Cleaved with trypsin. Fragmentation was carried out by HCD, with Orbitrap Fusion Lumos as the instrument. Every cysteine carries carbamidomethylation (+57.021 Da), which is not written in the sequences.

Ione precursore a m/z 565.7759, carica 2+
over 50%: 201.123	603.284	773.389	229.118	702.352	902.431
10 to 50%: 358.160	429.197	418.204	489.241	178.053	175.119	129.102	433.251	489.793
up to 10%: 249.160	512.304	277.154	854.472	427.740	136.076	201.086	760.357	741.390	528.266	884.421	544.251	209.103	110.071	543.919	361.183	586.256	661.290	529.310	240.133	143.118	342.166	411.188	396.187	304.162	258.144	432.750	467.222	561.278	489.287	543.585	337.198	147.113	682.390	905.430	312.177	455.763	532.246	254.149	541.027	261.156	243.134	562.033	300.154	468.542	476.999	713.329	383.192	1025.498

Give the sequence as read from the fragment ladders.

Given a precursor m/z of 565.7759 and a charge of 2+, the neutral mass equals 1129.537 Da.

We read the y series from the C-terminus, starting from water plus a proton (19.018):
y1 175.119: +156.101 = R
y2 304.162: +129.043 = E
y3 361.183: +57.021 = G
y4 418.204: +57.021 = G
y5 489.241: +71.037 = A
y6 603.284: +114.043 = N
y7 702.352: +99.068 = V
y8 773.389: +71.037 = A
y9 902.431: +129.042 = E
MH+ - last y ion: 228.11 = tentatively D + L/I, or E + V, order unknown

b-ion ladder, read starting at the N-terminus, from a single proton (1.007):
b2 229.118: +228.111 = tentatively D + L/I, or E + V, or M + P, order unknown
b3 358.160: +129.042 = E
b4 429.197: +71.037 = A
b5 528.266: +99.069 = V

Result: [228.111 Da]EAVNAGGER, incomplete where a mass is shown.

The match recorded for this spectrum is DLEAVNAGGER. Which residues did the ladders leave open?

DL weighs 228.111, for the gap of 228.111.
Calculated mass 1129.536 Da; observed 1129.537 Da.

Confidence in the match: firm
Ions assigned: 175.119 y1, 304.162 y2, 361.183 y3, 418.204 y4, 489.241 y5, 603.284 y6, 702.352 y7, 773.389 y8, 902.431 y9, 229.118 b2, 358.160 b3, 429.197 b4, 528.266 b5, 586.256 y6-NH3, 884.421 y9-H2O, 411.188 b4-H2O, 201.123 a2, 201.086 internal EA, 243.134 internal LE, 300.154 internal EAV